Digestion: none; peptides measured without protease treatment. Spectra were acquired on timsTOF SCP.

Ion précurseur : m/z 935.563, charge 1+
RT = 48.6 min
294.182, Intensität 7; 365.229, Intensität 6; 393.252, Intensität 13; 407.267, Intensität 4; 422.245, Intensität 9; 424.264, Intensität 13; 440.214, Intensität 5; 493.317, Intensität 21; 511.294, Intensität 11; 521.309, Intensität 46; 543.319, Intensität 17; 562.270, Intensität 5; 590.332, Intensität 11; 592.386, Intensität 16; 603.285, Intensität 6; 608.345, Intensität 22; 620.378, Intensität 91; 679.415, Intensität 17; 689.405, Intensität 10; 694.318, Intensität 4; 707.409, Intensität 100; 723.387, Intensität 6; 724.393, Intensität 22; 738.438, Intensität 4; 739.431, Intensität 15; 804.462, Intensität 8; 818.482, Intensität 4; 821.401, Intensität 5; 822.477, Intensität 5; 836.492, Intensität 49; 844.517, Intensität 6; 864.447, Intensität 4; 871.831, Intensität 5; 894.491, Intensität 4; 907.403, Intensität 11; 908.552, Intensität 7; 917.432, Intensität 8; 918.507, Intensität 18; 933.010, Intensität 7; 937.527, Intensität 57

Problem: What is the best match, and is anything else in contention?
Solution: VPPVQVSPL
Match probability: 99%
Close rivals: -

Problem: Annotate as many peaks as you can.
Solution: 294.182: b3, 393.252: b4, 422.245: int(PPVQ), 493.317: a5, 511.294: int(PVQVS), 521.309: b5, 543.319: y5, 592.386: a6, 608.345: int(PPVQVS), 620.378: b6, 679.415: a7, 689.405: b7-H2O, 707.409: b7, 739.431: y7, 804.462: b8, 818.482: y8-H2O, 836.492: y8

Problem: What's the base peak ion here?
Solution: You are looking at b7 at m/z 707.409, which corresponds to the first 7 residues (VPPVQVS), charge 1+.

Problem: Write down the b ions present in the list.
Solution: b3, b4, b5, b6, b7 and b8.

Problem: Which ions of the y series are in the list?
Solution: y5, y7 and y8.

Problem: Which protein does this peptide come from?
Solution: ATP synthase F(0) complex subunit e, mitochondrial (ATP5ME, P56385), residues 2 to 10.